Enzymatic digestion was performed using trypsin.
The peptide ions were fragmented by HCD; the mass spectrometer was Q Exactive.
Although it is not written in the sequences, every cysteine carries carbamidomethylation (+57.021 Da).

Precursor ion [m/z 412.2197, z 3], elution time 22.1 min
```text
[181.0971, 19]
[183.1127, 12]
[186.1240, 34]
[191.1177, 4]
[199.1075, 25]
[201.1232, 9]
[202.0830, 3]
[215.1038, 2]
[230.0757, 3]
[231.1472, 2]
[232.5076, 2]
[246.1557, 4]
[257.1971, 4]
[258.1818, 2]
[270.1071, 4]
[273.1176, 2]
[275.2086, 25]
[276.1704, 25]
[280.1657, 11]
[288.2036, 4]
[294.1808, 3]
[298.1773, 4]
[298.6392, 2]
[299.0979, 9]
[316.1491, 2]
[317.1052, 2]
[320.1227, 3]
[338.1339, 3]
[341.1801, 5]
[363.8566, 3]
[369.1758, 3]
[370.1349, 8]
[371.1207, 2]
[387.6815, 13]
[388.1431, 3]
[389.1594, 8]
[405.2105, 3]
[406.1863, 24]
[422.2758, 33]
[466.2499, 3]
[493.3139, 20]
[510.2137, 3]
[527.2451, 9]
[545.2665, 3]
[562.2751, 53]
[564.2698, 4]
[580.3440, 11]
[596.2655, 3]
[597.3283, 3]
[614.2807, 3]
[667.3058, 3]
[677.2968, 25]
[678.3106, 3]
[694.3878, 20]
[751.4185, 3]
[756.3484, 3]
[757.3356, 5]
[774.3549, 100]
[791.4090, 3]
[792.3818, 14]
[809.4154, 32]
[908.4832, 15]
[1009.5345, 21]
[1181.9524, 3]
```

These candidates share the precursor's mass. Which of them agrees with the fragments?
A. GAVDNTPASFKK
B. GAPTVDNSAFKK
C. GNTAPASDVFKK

B, that is, GAPTVDNSAFKK. Matched ions (b and y): 3 for A, 9 for B and 3 for C.

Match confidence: high
Fragment annotation:
| m/z | ion |
|---|---|
| 257.1971 | y_2-H2O |
| 258.1818 | y_2-NH3 |
| 273.1176 | internal NSA |
| 275.2086 | y_2 |
| 280.1657 | internal PTV-H2O |
| 298.1773 | internal PTV |
| 316.1491 | internal TVD |
| 388.1431 | internal DNSA |
| 405.2105 | y_7(2+) |
| 422.2758 | y_3 |
| 493.3139 | y_4 |
| 527.2451 | internal PTVDN |
| 580.3440 | y_5 |
| 614.2807 | internal PTVDNS |
| 694.3878 | y_6 |
| 791.4090 | y_7-H2O |
| 792.3818 | y_7-NH3 |
| 809.4154 | y_7 |
| 908.4832 | y_8 |
| 1009.5345 | y_9 |